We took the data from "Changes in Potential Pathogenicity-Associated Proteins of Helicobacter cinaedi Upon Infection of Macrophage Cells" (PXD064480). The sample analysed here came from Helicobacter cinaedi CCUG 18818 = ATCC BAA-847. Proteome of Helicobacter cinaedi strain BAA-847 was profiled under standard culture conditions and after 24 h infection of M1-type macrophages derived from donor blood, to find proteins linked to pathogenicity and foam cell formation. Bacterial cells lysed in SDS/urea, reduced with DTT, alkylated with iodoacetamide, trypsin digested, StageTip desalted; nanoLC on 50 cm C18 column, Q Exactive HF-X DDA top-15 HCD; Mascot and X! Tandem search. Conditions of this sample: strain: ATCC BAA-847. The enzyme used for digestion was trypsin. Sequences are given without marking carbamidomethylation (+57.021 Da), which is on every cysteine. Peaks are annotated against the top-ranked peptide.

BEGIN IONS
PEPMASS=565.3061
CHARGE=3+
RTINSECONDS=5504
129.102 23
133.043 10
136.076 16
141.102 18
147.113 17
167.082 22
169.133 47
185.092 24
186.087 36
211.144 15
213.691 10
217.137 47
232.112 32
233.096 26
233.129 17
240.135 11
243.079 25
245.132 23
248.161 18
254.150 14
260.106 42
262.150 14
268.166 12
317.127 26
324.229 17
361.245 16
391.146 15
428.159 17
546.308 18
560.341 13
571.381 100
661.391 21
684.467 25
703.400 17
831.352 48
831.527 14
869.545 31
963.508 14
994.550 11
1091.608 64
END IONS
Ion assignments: 147.113 (y1); 560.341 (y5); 661.391 (y6); 994.550 (y9); 1091.608 (y10); 546.308 (y10++); 245.132 (b2); 129.102 (y1-H2O); 217.137 (a2); 391.146 (internal-MVC); 133.043 (imm(C(cam))); 136.076 (imm(Y))
Top candidate: IMVCVPYGLTGVEKK
Assignment confidence: fairly high, 90%
Modified residues: only the fixed ones | Calculated monoisotopic mass: 1692.8943 Da | Error: +1.3 ppm | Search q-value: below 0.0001 | Protein match: Cell shape-determining protein MreB (mreB, A0AAI8MQJ2) | Taxon: Helicobacter cinaedi